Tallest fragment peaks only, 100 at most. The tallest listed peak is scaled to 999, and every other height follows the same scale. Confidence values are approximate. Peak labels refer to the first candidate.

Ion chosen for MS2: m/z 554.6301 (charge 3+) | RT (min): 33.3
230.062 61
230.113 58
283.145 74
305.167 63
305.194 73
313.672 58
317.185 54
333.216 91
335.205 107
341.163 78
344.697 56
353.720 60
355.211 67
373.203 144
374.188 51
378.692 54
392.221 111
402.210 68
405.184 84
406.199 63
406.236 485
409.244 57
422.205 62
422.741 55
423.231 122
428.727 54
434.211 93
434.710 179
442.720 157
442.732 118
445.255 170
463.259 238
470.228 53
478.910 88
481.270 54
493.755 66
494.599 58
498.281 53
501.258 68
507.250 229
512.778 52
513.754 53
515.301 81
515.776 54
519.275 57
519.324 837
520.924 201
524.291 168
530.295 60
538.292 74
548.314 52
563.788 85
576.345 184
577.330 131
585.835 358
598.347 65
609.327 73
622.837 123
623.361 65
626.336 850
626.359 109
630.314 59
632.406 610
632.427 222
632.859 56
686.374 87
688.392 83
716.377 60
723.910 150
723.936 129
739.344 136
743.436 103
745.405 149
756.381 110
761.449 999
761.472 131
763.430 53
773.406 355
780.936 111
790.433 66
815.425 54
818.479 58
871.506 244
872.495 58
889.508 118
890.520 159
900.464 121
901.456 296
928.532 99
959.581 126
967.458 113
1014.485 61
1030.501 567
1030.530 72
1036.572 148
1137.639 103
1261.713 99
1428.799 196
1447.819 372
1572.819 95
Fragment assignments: b5(2+) (313.672) | y3-H2O (317.185) | b6-NH3(2+) (378.692) | int FQE (405.184) | y4 (406.236) | b7-NH3(2+) (442.720) | y8(2+) (445.255) | b4 (498.281) | b8-NH3(2+) (507.250) | y5 (519.324) | b9-NH3(2+) (563.788) | y11-NH3(2+) (622.837) | b5 (626.336) | y6 (632.406) | y12(2+) (723.910) | y7-H2O (743.436) | a6 (745.405) | b6-NH3 (756.381) | y7 (761.449) | b6 (773.406) | y13(2+) (780.936) | y8-H2O (871.506) | y8-NH3 (872.495) | y8 (889.508) | b7 (901.456) | b8 (1030.501) | y9 (1036.572) | y11 (1261.713) | y12-H2O (1428.799)
Putative peptide: TNK(cam)PQFQEIIASTK
Probability: 70%
Next best: something else, probability 30%

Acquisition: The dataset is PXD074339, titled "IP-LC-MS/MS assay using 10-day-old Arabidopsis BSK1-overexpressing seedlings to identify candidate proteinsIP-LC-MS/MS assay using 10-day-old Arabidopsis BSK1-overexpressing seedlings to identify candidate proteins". In terms of species, the sample is from Arabidopsis thaliana. Sample details: material: seedlings; time: 10 days; extract: anti-GFP immunoprecipitation. Digestion: trypsin. Acquired on timsTOF Pro with CID.